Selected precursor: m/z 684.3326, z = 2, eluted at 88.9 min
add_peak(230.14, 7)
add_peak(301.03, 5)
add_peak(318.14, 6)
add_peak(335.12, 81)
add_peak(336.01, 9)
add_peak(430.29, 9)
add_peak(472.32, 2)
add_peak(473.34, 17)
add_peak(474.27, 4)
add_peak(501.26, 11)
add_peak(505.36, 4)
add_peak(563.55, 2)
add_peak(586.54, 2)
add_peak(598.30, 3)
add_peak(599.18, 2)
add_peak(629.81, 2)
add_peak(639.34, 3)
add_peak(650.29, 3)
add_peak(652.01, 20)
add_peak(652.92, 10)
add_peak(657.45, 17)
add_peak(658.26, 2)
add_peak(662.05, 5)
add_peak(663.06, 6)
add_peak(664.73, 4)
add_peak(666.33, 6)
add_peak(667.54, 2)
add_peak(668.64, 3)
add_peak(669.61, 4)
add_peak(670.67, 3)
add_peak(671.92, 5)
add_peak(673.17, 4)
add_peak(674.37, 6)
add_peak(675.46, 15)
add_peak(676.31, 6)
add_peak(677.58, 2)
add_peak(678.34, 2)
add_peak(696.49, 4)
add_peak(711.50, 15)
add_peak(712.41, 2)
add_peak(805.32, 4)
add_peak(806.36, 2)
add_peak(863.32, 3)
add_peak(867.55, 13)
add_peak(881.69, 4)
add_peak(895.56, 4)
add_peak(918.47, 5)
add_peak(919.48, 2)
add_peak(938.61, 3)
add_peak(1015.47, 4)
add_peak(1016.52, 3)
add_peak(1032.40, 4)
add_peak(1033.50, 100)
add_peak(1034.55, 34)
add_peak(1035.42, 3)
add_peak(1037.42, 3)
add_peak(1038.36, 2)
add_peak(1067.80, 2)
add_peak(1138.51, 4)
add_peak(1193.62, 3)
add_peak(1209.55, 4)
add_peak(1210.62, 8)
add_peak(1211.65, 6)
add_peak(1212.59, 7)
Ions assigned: y2-NH3 (318.14) | y2 (335.12) | b3 (505.36) | parent-H2O(2+) (675.46) | b5 (805.32) | b5+i (806.36) | y6 (863.32) | b6 (918.47) | b6+i (919.48) | b7-H2O (1015.47) | b7 (1033.50) | b7+i (1034.55) | y8 (1037.42) | y8+i (1038.36) | b8 (1193.62)
Best hit: (+229.16)-TSSWNLDC(+57.02)R (firm, 99%)
Monoisotopic mass: 1366.6502 Da
Precursor error: +0.3 ppm
Matched intensity: 49%
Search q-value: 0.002
Organism: Homo sapiens
Precursor neutral mass: 1366.651 Da

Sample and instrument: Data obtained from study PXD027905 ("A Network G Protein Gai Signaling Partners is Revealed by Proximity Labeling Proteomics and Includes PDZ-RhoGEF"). Sampled organism(s): Homo sapiens. Peptides were produced with trypsin as the protease. Fragmentation: CID; instrument: Orbitrap Fusion. Expect fragment mass errors of up to 0.5 m/z.